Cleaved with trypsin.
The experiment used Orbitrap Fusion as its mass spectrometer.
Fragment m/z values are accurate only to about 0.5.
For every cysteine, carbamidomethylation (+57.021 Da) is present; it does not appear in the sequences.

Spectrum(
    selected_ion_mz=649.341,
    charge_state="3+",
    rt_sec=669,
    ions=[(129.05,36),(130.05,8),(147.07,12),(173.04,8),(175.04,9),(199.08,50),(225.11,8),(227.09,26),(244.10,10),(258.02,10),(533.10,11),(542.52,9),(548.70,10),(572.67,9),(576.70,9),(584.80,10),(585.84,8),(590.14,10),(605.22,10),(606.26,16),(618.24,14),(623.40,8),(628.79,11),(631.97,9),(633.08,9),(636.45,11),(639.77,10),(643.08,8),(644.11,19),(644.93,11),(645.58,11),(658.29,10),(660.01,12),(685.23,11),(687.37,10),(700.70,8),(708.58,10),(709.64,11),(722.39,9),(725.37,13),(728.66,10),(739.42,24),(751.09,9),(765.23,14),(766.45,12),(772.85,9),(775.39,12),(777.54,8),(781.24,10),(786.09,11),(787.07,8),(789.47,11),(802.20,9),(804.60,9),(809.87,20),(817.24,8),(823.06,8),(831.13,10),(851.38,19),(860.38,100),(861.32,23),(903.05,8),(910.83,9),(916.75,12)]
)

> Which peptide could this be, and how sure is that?
* IITSIEQKEENKGAEEK, confident

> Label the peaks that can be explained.
  147.07 y1
  533.10 y5
  775.39 y7
  645.58 y11++
  809.87 y14++
  860.38 y15++
  227.09 b2
  129.05 y1-H2O
  199.08 a2